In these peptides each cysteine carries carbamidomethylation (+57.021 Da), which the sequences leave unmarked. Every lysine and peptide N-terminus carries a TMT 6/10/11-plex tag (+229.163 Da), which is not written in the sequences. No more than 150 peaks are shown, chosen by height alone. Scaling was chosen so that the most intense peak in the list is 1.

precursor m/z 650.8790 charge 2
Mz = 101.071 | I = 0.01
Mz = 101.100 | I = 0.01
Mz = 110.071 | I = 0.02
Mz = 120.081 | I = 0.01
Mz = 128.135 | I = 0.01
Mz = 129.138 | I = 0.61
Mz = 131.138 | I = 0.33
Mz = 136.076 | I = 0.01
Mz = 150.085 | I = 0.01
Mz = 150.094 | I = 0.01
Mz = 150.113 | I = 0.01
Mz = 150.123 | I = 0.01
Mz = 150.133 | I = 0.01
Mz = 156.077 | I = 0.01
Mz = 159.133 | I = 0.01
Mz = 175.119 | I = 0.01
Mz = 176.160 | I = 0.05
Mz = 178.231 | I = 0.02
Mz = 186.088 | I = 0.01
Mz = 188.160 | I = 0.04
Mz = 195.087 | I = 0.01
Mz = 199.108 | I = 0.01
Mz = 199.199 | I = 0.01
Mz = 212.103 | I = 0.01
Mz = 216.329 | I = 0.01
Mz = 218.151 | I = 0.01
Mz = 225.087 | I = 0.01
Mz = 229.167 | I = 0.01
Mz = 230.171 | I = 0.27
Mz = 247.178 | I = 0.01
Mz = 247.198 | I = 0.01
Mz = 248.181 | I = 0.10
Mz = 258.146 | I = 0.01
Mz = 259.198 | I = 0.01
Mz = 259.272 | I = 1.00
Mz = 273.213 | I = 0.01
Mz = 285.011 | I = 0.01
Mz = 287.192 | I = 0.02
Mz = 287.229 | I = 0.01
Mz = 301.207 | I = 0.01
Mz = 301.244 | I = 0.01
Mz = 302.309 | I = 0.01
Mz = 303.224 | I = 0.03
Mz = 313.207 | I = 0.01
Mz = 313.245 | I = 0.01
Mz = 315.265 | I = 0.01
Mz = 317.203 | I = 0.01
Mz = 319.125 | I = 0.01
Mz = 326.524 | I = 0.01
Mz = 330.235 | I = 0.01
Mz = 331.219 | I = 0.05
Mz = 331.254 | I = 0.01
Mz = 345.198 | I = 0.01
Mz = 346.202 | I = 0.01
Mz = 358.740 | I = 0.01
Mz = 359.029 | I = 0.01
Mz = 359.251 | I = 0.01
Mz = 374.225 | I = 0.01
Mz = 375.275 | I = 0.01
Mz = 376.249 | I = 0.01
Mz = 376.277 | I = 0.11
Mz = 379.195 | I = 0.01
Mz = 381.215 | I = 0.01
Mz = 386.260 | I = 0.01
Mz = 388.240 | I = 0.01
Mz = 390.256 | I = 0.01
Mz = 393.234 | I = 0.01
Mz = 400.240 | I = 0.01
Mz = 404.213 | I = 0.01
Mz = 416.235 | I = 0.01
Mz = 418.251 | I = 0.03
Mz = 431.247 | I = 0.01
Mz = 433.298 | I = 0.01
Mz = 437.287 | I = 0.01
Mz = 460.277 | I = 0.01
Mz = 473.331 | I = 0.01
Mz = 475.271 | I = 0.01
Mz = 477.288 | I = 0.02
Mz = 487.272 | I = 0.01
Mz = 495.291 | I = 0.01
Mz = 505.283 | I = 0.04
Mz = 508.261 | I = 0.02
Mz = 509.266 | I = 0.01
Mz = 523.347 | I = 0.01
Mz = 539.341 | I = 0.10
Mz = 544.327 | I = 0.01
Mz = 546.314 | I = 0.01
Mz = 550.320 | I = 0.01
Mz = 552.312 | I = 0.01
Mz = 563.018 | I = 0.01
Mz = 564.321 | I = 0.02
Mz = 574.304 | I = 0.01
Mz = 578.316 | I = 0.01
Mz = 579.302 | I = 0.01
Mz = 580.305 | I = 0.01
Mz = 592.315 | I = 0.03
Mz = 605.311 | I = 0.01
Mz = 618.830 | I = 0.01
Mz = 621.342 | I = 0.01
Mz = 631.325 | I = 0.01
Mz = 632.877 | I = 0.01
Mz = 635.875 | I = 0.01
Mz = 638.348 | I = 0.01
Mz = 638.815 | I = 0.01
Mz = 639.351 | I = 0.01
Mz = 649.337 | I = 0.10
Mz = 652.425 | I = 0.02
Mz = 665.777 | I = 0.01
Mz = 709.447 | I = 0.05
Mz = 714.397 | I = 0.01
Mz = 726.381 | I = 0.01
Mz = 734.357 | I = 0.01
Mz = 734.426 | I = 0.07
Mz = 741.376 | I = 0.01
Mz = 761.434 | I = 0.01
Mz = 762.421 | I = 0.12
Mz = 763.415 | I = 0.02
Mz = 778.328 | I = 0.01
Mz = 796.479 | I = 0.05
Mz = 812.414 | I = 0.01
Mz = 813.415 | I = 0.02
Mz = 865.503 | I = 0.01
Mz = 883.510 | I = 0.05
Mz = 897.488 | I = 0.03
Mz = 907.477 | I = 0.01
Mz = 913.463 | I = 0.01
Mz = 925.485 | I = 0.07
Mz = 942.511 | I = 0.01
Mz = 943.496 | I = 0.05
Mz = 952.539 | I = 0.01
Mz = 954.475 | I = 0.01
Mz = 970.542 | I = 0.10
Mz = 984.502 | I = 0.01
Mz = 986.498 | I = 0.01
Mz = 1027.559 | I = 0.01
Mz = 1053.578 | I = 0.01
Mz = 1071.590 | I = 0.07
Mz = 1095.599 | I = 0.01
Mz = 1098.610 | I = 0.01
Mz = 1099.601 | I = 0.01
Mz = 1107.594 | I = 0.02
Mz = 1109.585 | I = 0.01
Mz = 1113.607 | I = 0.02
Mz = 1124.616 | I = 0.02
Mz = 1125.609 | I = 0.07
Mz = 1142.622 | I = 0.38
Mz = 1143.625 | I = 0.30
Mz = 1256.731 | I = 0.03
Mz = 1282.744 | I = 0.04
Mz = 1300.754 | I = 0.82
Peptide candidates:
* TSSSGLYK | 0.99
Chemical formula: C52[13C]8H99N11[15N]2O18; Theoretical neutral mass: 1299.7440 Da; Intensity explained: 52%; Backbone bonds with an ion: 6 of 7; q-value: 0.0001; Precursor neutral mass: 1299.743 Da
Peak identities: 128.135: reporter ion, 129.138: reporter ion, 131.138: reporter ion, 136.076: immonium Y, 230.171: intact tag, 258.146: internal-SGL, 303.224: a1, 319.125: internal-SSSG, 331.219: b1, 359.251: y1-NH3, 376.277: y1, 390.256: a2, 400.240: b2-H2O, 418.251: b2, 477.288: a3, 487.272: b3-H2O, 505.283: b3, 539.341: y2, 564.321: a4, 574.304: b4-H2O, 592.315: b4, 631.325: b5-H2O, 709.447: y4, 734.426: a6, 762.421: b6, 796.479: y5, 865.503: y6-H2O, 883.510: y6, 897.488: a7, 907.477: b7-H2O, 925.485: b7, 952.539: y7-H2O, 970.542: y7, 1300.754: precursor

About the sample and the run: The biological source of the sample is Bacillus subtilis PY79. The sample: strain: PY79; material: mature spores; extract: high pH reversed-phase peptide fraction; fraction: 5. Protease used: trypsin. What were the spectra measured on? Orbitrap Fusion.